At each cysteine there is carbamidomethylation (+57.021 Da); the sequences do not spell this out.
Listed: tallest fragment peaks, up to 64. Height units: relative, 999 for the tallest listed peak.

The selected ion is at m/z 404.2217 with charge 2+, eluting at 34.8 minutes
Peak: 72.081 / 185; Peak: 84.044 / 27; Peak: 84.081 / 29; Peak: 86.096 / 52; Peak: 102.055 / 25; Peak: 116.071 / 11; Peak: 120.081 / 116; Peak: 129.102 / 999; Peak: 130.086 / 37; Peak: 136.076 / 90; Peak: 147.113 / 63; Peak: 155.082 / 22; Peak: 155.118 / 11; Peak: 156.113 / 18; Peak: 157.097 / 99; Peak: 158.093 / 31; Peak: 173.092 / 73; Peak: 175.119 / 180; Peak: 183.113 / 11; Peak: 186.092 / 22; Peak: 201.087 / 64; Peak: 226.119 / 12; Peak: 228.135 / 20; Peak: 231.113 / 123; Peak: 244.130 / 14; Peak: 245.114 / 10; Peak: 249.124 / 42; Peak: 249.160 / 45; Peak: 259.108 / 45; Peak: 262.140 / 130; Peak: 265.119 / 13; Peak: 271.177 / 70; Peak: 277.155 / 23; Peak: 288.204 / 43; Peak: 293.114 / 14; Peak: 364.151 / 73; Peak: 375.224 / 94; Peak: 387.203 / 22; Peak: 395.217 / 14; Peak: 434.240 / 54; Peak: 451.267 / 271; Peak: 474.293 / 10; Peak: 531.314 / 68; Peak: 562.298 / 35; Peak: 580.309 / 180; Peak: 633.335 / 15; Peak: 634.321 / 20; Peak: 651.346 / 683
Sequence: GVAEYLR 0.98
PTMs: none | Chemical formula: C36H58N10O11 | Theoretical neutral mass: 806.4287 Da | Share of listed intensity explained: 78% | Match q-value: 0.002 | Neutral mass: 806.429 Da | Order taken from the database: G1-V2
Fragment assignments:
Peak: 72.081 / 185 [imm. V]; Peak: 84.044 / 27 [imm. E-H2O]; Peak: 84.081 / 29 [?]; Peak: 86.096 / 52 [imm. L/I]; Peak: 102.055 / 25 [imm. E]; Peak: 116.071 / 11 [?]; Peak: 120.081 / 116 [?]; Peak: 129.102 / 999 [a2+]; Peak: 130.086 / 37 [?]; Peak: 136.076 / 90 [imm. Y]; Peak: 147.113 / 63 [?]; Peak: 155.082 / 22 [?]; Peak: 155.118 / 11 [?]; Peak: 156.113 / 18 [?]; Peak: 157.097 / 99 [b2+]; Peak: 158.093 / 31 [y1-NH3+]; Peak: 173.092 / 73 [internal-AE-CO]; Peak: 175.119 / 180 [y1+]; Peak: 183.113 / 11 [?]; Peak: 186.092 / 22 [?]; Peak: 201.087 / 64 [internal-AE]; Peak: 226.119 / 12 [?]; Peak: 228.135 / 20 [b3+]; Peak: 231.113 / 123 [?]; Peak: 244.130 / 14 [?]; Peak: 245.114 / 10 [?]; Peak: 249.124 / 42 [?]; Peak: 249.160 / 45 [internal-YL-CO]; Peak: 259.108 / 45 [?]; Peak: 262.140 / 130 [?]; Peak: 265.119 / 13 [internal-EY-CO]; Peak: 271.177 / 70 [y2-NH3+]; Peak: 277.155 / 23 [internal-YL]; Peak: 288.204 / 43 [y2+]; Peak: 293.114 / 14 [internal-EY]; Peak: 364.151 / 73 [internal-AEY]; Peak: 375.224 / 94 [?]; Peak: 387.203 / 22 [?]; Peak: 395.217 / 14 [prec-H2O++]; Peak: 434.240 / 54 [y3-NH3+]; Peak: 451.267 / 271 [y3+]; Peak: 474.293 / 10 [?]; Peak: 531.314 / 68 [?]; Peak: 562.298 / 35 [y4-H2O+]; Peak: 580.309 / 180 [y4+]; Peak: 633.335 / 15 [?]; Peak: 634.321 / 20 [y5-NH3+]; Peak: 651.346 / 683 [y5+]

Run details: Biological source: Lathyrus oleraceus. Recorded for this sample: material: chloroplast membrane fraction; extract: sucrose gradient membrane fraction, in-gel tryptic digest. Digestion protease: trypsin. The peptides were measured on Orbitrap Eclipse.